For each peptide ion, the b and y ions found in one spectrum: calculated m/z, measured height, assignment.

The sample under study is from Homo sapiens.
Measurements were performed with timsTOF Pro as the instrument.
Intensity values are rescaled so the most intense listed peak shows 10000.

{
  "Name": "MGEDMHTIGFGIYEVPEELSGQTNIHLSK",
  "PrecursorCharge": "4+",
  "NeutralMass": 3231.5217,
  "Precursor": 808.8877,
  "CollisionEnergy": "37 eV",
  "mz_values": [318.112, 347.229, 484.288, 588.744, 597.372, 599.333, 645.286, 701.238, 711.415, 726.818, 776.902, 791.339, 802.286, 812.462, 826.436, 890.957, 915.370, 940.521, 972.391, 972.489, 997.543, 1057.542, 1084.575, 1119.460, 1176.481, 1197.659, 1266.653, 1289.565, 1455.744, 1522.737],
  "intensity_values": [10000, 6445, 4221, 4722, 4944, 6890, 7222, 3555, 5332, 3723, 7334, 3945, 2444, 2834, 7725, 5942, 3167, 3555, 3777, 6611, 2389, 2888, 4778, 1389, 3389, 4390, 3723, 555, 5166, 500],
  "label": ["b3", "y3", "y4", "b11^2+", "y5", "y11^2+", "b12^2+", "b6", "y6", "b13^2+", "y14^2+", "b14^2+", "b7", "y7", "y15^2+", "y16^2+", "b8", "y8", "b9", "y17^2+", "y9", "y19^2+", "y10", "b10", "b11", "y11", "y23^2+", "b12", "y13", "y27^2+"]
}

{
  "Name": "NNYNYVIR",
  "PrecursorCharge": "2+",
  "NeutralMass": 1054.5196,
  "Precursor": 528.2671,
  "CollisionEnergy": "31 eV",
  "mz_values": [288.203, 387.271, 550.335, 664.378, 827.441, 941.484],
  "intensity_values": [6807, 10000, 9150, 8936, 7979, 7129],
  "label": ["y2", "y3", "y4", "y5", "y6", "y7"]
}

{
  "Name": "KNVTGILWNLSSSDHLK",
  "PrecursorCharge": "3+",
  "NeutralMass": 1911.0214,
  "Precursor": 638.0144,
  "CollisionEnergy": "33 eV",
  "mz_values": [387.193, 443.735, 500.283, 570.332, 599.315, 613.367, 650.338, 686.347, 726.451, 773.379, 785.915, 886.463, 912.530, 1000.506, 1026.573],
  "intensity_values": [792, 6206, 2917, 3250, 2458, 4583, 5044, 2791, 6460, 10000, 3958, 1083, 2666, 3000, 2791],
  "label": ["y7^2+", "y8^2+", "b5", "b10^2+", "y5", "b6", "y11^2+", "y6", "b7", "y7", "y14^2+", "y8", "b8", "y9", "b9"]
}

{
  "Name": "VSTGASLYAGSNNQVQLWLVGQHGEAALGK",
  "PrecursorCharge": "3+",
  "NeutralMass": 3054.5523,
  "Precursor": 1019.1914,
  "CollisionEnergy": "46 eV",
  "mz_values": [345.177, 388.255, 416.214, 484.251, 503.246, 588.335, 590.328, 616.330, 645.357, 779.393, 782.416, 850.430, 853.473, 907.452, 910.474, 917.502, 967.496, 974.524, 1066.564, 1075.061, 1103.572, 1139.090, 1179.648, 1220.622, 1320.680, 1350.628, 1356.199, 1365.727, 1384.709, 1449.697, 1478.811, 1606.870],
  "intensity_values": [8379, 5234, 4346, 5601, 5654, 5918, 5967, 5234, 3613, 4502, 3350, 3088, 4397, 3403, 4661, 3247, 3088, 4346, 4868, 3142, 10000, 4868, 4292, 5342, 4031, 3560, 2095, 4136, 3350, 2566, 2878, 2251],
  "label": ["b4", "y4", "b5", "y10^2+", "b6", "y6", "y12^2+", "b7", "y7", "b8", "y8", "b9", "y16^2+", "b10", "y9", "y17^2+", "y10", "y18^2+", "y11", "y20^2+", "y21^2+", "y22^2+", "y12", "y23^2+", "y25^2+", "b14", "y26^2+", "y13", "y27^2+", "b15", "y14", "y15"]
}

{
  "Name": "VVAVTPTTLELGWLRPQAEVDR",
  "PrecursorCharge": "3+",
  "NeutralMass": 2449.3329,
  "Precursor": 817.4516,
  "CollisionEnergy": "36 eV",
  "mz_values": [199.144, 270.181, 369.250, 470.297, 518.257, 635.339, 663.849, 720.391, 769.445, 784.913, 814.405, 841.455, 942.502, 970.506, 991.029, 1041.553, 1091.087, 1124.656, 1126.605, 1176.140],
  "intensity_values": [4949, 5830, 983, 3694, 3525, 610, 373, 3323, 2203, 1492, 1932, 3560, 1864, 3728, 4441, 5254, 3018, 1898, 10000, 3186],
  "label": ["b2", "b3", "b4", "b5", "y4", "y10^2+", "y11^2+", "y12^2+", "b8", "y13^2+", "y7", "y14^2+", "y16^2+", "y8", "y17^2+", "y18^2+", "y19^2+", "b11", "y20^2+", "y21^2+"]
}

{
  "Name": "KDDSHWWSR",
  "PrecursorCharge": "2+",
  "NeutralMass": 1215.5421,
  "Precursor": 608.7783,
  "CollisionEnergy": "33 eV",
  "mz_values": [359.156, 448.230, 583.247, 634.310, 769.326, 771.369, 858.401, 955.406, 973.427, 1088.454],
  "intensity_values": [7378, 6147, 5327, 10000, 6724, 8770, 8198, 5576, 8198, 5327],
  "label": ["b3", "y3", "b5", "y4", "b6", "y5", "y6", "b7", "y7", "y8"]
}

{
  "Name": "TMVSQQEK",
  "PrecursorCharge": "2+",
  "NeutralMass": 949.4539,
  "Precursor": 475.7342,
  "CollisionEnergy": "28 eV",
  "mz_values": [233.095, 404.214, 532.273, 619.305, 718.373],
  "intensity_values": [5586, 3630, 4470, 5361, 10000],
  "label": ["b2", "y3", "y4", "y5", "y6"]
}

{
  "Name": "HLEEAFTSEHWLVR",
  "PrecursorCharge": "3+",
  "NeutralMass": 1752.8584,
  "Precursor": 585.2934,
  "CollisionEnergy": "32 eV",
  "mz_values": [251.150, 355.708, 380.193, 387.271, 414.698, 463.746, 509.235, 514.270, 573.351, 580.273, 587.804, 591.265, 623.322, 684.304, 687.844, 710.410, 727.341, 740.846, 752.365, 808.907, 828.389, 839.452, 915.421, 926.484, 1027.532, 1044.463, 1174.600, 1181.522, 1245.637, 1374.680],
  "intensity_values": [1691, 3665, 2338, 6685, 2496, 3318, 1564, 2306, 10000, 2496, 3127, 616, 2053, 1548, 4075, 5654, 1864, 1785, 4202, 1295, 1058, 2037, 1390, 3254, 3933, 1564, 2117, 490, 2148, 1153],
  "label": ["b2", "y5^2+", "b3", "y3", "b7^2+", "y7^2+", "b4", "y8^2+", "y4", "b5", "y9^2+", "b10^2+", "y10^2+", "b11^2+", "y11^2+", "y5", "b6", "b12^2+", "y12^2+", "y13^2+", "b7", "y6", "b8", "y7", "y8", "b9", "y9", "b10", "y10", "y11"]
}

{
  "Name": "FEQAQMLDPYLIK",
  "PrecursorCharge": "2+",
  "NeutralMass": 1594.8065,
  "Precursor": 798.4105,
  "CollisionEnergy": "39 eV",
  "mz_values": [405.177, 476.214, 633.397, 748.424, 861.508, 992.549, 1120.607, 1191.644],
  "intensity_values": [10000, 4763, 4502, 2722, 2566, 5078, 4607, 2356],
  "label": ["b3", "b4", "y5", "y6", "y7", "y8", "y9", "y10"]
}

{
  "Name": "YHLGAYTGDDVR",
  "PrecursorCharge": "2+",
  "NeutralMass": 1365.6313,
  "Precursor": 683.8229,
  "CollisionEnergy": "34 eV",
  "mz_values": [274.187, 301.130, 389.214, 414.214, 504.241, 542.272, 825.374, 953.432, 1066.516],
  "intensity_values": [6279, 6860, 10000, 3057, 8018, 7354, 7603, 8345, 5952],
  "label": ["y2", "b2", "y3", "b3", "y4", "b5", "y7", "y9", "y10"]
}

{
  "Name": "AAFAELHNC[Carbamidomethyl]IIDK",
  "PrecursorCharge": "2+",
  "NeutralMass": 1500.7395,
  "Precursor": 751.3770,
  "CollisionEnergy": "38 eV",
  "mz_values": [290.150, 361.187, 375.224, 488.308, 490.230, 603.314, 648.339, 740.373, 762.381, 854.416, 899.440, 1012.524, 1014.446, 1127.530, 1141.567, 1212.604, 1240.614, 1355.641],
  "intensity_values": [8462, 6152, 3538, 6616, 8154, 6616, 5537, 7539, 7383, 3923, 7617, 5693, 10000, 7153, 5000, 3770, 7153, 3308],
  "label": ["b3", "b4", "y3", "y4", "b5", "b6", "y5", "b7", "y6", "b8", "y7", "y8", "b9", "b10", "y9", "y10", "b11", "b12"]
}

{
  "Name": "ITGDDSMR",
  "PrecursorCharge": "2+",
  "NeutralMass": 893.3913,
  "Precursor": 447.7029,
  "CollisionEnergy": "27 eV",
  "mz_values": [393.191, 508.218, 623.245, 680.267, 781.315],
  "intensity_values": [4856, 3596, 4819, 10000, 7627],
  "label": ["y3", "y4", "y5", "y6", "y7"]
}